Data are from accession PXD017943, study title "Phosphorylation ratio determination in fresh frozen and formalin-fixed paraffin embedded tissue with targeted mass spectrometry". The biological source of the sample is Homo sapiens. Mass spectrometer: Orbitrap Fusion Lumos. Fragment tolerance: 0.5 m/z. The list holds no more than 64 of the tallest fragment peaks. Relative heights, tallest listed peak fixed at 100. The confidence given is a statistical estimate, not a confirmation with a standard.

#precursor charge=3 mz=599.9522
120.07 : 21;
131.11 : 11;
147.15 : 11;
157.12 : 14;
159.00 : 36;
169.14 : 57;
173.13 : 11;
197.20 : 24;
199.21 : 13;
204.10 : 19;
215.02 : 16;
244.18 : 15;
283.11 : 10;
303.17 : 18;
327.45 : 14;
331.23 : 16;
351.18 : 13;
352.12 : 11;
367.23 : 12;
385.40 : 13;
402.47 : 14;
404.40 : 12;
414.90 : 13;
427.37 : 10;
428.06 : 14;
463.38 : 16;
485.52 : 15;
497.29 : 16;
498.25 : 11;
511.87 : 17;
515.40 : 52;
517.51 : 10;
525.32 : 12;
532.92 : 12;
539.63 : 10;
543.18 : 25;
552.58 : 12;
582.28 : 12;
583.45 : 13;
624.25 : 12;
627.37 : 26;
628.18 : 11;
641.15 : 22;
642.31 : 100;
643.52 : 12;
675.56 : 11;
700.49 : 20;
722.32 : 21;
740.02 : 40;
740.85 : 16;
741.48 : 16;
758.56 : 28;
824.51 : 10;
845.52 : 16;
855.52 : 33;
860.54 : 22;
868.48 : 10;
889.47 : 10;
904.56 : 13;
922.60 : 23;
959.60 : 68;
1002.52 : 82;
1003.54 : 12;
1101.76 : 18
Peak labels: 147.15 -> y1 +K; 204.10 -> y2 +G; 303.17 -> y3 +V; 515.40 -> y5 +LV; 351.18 -> y6^2 +W; 758.56 -> y7 +G; 845.52 -> y8 +S; 959.60 -> y9 +N; 641.15 -> b6; 543.18 -> b6-H3PO4; 511.87 -> b10-H2O^2; 642.31 -> b12^2 or b7-H3PO4; 159.00 -> imm. W
Interpretation: S(+79.97)ATDADVVNSGWLVVGK
ID confidence: low, 60%
Close rivals: SAT(+79.97)DADVVNSGWLVVGK, low, 40%
Same sequence; the site is what is uncertain.
Protein match: Golgi-specific brefeldin A-resistance guanine nucleotide exchange factor 1 (GBF1, Q92538)
Species: Homo sapiens
Measured neutral mass: 1796.835 Da